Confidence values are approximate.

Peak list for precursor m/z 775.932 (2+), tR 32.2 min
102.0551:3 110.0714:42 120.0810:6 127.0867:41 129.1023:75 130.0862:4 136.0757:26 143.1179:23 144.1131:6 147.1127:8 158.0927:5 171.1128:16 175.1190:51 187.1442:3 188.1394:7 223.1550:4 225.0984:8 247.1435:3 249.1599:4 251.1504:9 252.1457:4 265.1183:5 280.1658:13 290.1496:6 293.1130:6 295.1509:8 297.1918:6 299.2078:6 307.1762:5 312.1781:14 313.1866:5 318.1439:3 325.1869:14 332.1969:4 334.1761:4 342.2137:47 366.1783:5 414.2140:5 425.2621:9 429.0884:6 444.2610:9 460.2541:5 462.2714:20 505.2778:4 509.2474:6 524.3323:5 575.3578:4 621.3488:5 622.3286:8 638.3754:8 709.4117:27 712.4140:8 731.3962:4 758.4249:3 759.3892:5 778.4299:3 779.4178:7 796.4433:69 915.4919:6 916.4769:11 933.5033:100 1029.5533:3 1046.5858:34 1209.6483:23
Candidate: (+43.01)-GLKYIHSANVLHR - 95%
Mods: carbamylation on the N-terminus
Molecular formula: C69H111N23O18
Calculated mass: 1549.8477 Da
Share of listed intensity explained: 61%
Labelled peaks:
933.5033 y8
796.4433 y7
175.1190 y1
342.2137 b3
110.0714 immonium H
1046.5858 y9
709.4117 y6
136.0757 immonium Y
1209.6483 y10
312.1781 y2
325.1869 b3-NH3
916.4769 y8-NH3
251.1504 internal IH
425.2621 y3
295.1509 y2-NH3
638.3754 y5
225.0984 internal HS
779.4178 y7-NH3
915.4919 y8-H2O
414.2140 internal YIH
621.3488 y5-NH3
158.0927 y1-NH3
524.3323 y4
505.2778 b4
223.1550 internal IH-CO
1029.5533 y9-NH3
778.4299 y7-H2O

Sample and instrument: The origin of the sample is Homo sapiens. Sample conditions: clinical group: histologically normal; time: adult; material: monocytes; extract: SDS-PAGE gel protein fractionation; method: gel fractionation, LTQ Orbitrap Velos; fraction: 19. Digestion: trypsin. Fragment ions were generated by HCD.